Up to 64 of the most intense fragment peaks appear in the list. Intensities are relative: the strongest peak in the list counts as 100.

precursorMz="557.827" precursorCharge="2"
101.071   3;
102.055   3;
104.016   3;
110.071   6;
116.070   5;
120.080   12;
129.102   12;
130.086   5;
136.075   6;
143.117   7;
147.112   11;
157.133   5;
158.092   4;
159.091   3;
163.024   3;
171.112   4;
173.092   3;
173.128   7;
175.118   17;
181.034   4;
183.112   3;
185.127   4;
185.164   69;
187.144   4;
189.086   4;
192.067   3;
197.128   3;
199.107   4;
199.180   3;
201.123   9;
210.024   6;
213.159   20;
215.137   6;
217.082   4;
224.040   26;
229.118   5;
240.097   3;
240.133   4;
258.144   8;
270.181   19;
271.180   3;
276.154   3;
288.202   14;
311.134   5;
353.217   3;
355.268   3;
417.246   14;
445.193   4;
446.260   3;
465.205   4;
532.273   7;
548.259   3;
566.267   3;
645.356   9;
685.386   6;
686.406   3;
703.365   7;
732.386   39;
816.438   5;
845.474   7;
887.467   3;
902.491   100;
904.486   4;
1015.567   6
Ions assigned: 102.06 (immonium E); 143.12 (internal-IG-CO); 158.09 (y1-NH3); 171.11 (internal-IG); 173.13 (internal-LS-CO); 175.12 (y1); 183.11 (internal-LS-H2O); 185.16 (a2); 201.12 (internal-LS); 213.16 (b2); 229.12 (internal-ID); 240.13 (internal-GLS-H2O); 258.14 (internal-GLS); 270.18 (b3); 271.18 (y2-NH3); 288.20 (y2); 417.25 (y3); 445.19 (internal-SIDE); 532.27 (y4); 645.36 (y5); 732.39 (y6); 845.47 (y7); 902.49 (y8); 1015.57 (y9)
Proposed peptide: VIGLSIDELR
Probability: 0.99
Elemental formula: C49H87N13O16
Explained intensity: 65%
Bond coverage: 9 of 9
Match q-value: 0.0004

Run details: The peptides result from digestion with trypsin. Analysis was carried out on Q Exactive HF.